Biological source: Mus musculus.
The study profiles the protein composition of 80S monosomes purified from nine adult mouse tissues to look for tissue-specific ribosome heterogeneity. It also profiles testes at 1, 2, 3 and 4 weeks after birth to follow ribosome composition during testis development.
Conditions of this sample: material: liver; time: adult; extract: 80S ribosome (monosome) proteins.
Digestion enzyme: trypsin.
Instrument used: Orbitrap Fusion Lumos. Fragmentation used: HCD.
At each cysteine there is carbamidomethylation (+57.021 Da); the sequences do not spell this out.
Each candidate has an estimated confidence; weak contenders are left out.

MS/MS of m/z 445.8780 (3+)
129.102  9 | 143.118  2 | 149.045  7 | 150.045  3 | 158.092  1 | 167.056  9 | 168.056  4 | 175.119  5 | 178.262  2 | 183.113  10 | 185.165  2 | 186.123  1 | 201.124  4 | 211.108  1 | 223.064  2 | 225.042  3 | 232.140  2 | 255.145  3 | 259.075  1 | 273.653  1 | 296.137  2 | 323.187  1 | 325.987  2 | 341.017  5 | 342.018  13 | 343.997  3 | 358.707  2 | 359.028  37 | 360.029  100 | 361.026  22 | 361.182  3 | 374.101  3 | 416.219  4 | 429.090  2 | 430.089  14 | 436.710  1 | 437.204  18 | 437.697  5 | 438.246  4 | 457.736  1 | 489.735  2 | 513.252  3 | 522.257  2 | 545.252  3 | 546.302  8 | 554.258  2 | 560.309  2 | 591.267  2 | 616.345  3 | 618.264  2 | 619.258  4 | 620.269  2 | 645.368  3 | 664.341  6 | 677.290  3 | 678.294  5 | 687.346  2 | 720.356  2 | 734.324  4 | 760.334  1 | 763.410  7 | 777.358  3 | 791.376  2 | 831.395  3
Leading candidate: EVEM(ox)DAVGKEGR (confidence 90%)
Modifications: oxidation on M4; Matched intensity: 12%; Cleavages seen: 9 of 11; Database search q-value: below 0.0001; From protein: Carbamoyl-phosphate synthase [ammonia], mitochondrial (Cps1, Q8C196); Protein positions: 1175-1186; Species: Mus musculus; Precursor neutral mass: 1334.612 Da
What each peak is: 546.302 y5, 175.119 y1, 416.219 y8²⁺, 201.124 a2, 545.252 y10-H2O²⁺, 645.368 y6, 361.182 y3, 522.257 y10-CH4SO²⁺, 554.258 y10²⁺, 232.140 y2, 489.735 y9²⁺, 358.707 y7²⁺, 457.736 y9-CH4SO²⁺, 211.108 b2-H2O, 273.653 y5²⁺, 158.092 y1-NH3, 323.187 y6²⁺